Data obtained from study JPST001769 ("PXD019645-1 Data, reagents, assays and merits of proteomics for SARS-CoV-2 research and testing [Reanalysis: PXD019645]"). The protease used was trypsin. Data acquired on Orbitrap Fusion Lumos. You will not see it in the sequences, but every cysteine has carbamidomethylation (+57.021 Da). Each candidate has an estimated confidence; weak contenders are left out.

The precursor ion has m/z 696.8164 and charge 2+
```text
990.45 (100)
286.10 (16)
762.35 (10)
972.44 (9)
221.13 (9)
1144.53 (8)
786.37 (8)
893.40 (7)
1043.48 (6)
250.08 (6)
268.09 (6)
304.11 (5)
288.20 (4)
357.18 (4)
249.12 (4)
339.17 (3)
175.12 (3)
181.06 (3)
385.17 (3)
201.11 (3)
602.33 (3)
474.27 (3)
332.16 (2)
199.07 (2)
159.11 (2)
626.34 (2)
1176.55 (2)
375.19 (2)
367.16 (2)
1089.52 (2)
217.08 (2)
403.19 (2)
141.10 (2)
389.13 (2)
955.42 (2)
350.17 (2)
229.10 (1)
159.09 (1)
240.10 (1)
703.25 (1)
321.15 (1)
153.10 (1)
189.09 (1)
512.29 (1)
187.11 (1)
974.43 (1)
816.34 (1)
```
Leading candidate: ESSVPMCQGELR (0.99)
Molecular formula: C55H93N17O21S2; Monoisotopic mass: 1391.6173 Da; Precursor mass error: +0.7 ppm; Intensity explained: 69%; Cleavages seen: 9 of 11; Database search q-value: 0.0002
Assignments: 175.12 is y1; 288.20 is y2; 474.27 is y4; 602.33 is y5; 762.35 is y6; 893.40 is y7; 990.45 is y8; 1089.52 is y9; 1176.55 is y10; 217.08 is b2; 304.11 is b3; 972.44 is y8-H2O; 199.07 is b2-H2O; 286.10 is b3-H2O; 385.17 is b4-H2O; 189.09 is a2; 159.11 is int SV-CO; 187.11 is int SV; 201.11 is int PM-CO; 229.10 is int PM; 389.13 is int PMC; 703.25 is int PMCQGE